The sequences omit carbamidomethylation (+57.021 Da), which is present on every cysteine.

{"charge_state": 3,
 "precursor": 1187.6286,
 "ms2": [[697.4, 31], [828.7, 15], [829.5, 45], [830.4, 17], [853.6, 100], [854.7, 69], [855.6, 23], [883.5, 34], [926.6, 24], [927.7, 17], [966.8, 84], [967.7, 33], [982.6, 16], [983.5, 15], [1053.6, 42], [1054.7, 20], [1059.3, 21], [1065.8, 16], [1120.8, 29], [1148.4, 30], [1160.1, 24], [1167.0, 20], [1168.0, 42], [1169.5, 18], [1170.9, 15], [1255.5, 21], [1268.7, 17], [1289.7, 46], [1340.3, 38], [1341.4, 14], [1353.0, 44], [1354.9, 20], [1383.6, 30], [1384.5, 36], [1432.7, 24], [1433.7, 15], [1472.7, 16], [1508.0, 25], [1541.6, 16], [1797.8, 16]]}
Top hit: [Carbamyl]-AQAALQAVSAVQSGSLALSGGPSNEGTVLPGQSPVLR
How sure: 0.30
Also possible: other (confidence 0.70)
Precursor neutral mass: 3559.864 Da
Annotation: b7 at 697.4; y8 at 853.6; y8 13C at 854.7; y19++ or a10 at 926.6; y9 at 966.8; y9 13C at 967.7; b11 at 1053.6; b11 13C at 1054.7; y10 at 1065.8; b25++ at 1169.5; b13 at 1268.7; y13 at 1353.0; b29++ at 1354.9; y29++ at 1383.6; y30++ at 1432.7

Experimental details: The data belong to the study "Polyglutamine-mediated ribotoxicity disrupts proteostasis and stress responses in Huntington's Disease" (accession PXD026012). The study covers Homo sapiens and Mus musculus. Experimental condition: method: CID, ion trap MS/MS peak list (MaxQuant). Enzyme used for proteolysis: trypsin. Fragment m/z values are accurate only to about 0.5.